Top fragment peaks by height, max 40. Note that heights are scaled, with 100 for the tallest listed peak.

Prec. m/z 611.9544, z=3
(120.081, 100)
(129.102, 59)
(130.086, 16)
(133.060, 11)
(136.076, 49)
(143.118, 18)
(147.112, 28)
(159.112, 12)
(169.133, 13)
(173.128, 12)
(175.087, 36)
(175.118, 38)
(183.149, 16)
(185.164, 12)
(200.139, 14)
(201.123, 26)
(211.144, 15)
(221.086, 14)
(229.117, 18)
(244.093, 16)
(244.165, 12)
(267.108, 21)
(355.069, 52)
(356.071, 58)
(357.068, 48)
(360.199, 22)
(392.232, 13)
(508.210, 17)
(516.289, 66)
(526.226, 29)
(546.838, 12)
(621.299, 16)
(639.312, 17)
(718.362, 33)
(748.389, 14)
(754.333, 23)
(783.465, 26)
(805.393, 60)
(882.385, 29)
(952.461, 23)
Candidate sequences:
* HETASIDQFSW(ox)GVANR, 90%
Elemental formula: C79H116N24O27
Precursor mass error: -1.5 ppm
Intensity explained: 51%
Neutral mass: 1832.841 Da
Stretches of unproven order: H1-E2, T3-S5, G12-V13, A14-N15
Peak identities: 120.081 immonium F, 173.128 int SI-CO, 175.118 y1, 201.123 int SI, 229.117 int ID, 244.093 int DQ, 267.108 b2, 360.199 y3, 508.210 b5-H2O, 516.289 y5, 526.226 b5, 621.299 b6-H2O, 639.312 b6, 718.362 y6, 754.333 b7, 805.393 y7, 882.385 b8, 952.461 y8

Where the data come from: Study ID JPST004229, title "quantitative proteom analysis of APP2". The sample derives from Arabidopsis thaliana. Enzyme used for proteolysis: trypsin. The mass spectrometer used was Orbitrap Exploris 480, with HCD as the fragmentation method.